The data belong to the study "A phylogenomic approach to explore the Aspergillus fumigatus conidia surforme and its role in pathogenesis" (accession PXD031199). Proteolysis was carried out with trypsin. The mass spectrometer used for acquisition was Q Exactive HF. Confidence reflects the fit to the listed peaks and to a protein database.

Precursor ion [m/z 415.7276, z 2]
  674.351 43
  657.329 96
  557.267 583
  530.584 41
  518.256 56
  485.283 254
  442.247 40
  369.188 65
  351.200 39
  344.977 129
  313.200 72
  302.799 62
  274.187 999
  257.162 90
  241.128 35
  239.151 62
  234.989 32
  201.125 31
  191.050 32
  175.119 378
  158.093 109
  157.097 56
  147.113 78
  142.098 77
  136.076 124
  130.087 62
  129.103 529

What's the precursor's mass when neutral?
In daltons, 829.441, from (m/z − 1.00728) × 2.

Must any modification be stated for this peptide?
Modifications to report: none.

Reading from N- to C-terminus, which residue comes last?
R = arginine.

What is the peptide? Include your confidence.
GVREDVR [98%]

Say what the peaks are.
y1 175.12; y2 274.19; y4 518.26; y5 674.35; b2 157.10; b3 313.20; b5 557.27; y1-NH3 158.09; y2-NH3 257.16; y5-NH3 657.33; a2 129.10

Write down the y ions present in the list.
y1, y2, y4 and y5.

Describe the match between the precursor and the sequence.
m/z (calc) = 415.7276; error = 0.0 ppm.

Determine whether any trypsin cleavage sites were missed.
1, located after R3.